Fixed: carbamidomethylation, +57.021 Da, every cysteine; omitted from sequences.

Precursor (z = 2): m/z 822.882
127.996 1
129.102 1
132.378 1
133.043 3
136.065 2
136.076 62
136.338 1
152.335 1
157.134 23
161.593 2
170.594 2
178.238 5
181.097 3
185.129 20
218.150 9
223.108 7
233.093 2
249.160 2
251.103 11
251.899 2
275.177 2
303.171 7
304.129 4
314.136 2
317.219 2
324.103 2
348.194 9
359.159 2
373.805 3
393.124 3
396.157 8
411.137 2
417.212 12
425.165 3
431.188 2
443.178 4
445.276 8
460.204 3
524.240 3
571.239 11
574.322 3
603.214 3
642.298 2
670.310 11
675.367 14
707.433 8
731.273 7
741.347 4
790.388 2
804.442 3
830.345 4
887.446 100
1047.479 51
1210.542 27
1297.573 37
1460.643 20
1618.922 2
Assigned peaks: y2 at 218.150; y3 at 317.219; y4 at 445.276; y5 at 574.322; y6 at 675.367; y7 at 790.388; y8 at 887.446; y9 at 1047.479; y9^2 at 524.240; y10 at 1210.542; y11 at 1297.573; y12 at 1460.643; b2 at 185.129; b3 at 348.194; y1-H2O at 129.102; b4-H2O at 417.212; a2 at 157.134; internal YS-CO at 223.108; internal YS-H2O at 233.093; internal YS at 251.103; internal PDT at 314.136; internal YC at 324.103; internal TEQ at 359.159; internal PDTE at 443.178; internal PDTEQ at 571.239; imm C(cam) at 133.043; imm Y at 136.076
Assignment: ALYSYCPDTEQVAK
Posterior probability: 0.99
Close rivals: none in contention
PTMs: only the fixed ones | Chemical formula: C72H109N17O25S | Calculated mass: 1643.7501 Da | Explained intensity: 81% | Observed mass: 1643.749 Da | Order not shown by the fragments: A1-L2, A13-K14

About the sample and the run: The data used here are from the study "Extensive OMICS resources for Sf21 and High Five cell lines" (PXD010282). The study's record names Spodoptera frugiperda and Trichoplusia ni. The sample: strain: High Five; material: cells; extract: tryptic peptides, high pH reversed-phase prefractionated; method: MaxQuant Andromeda peak list, HCD FTMS. Digested with trypsin. These are deconvoluted peaks, so an ion of higher charge, the precursor included, can appear at its 1+ m/z.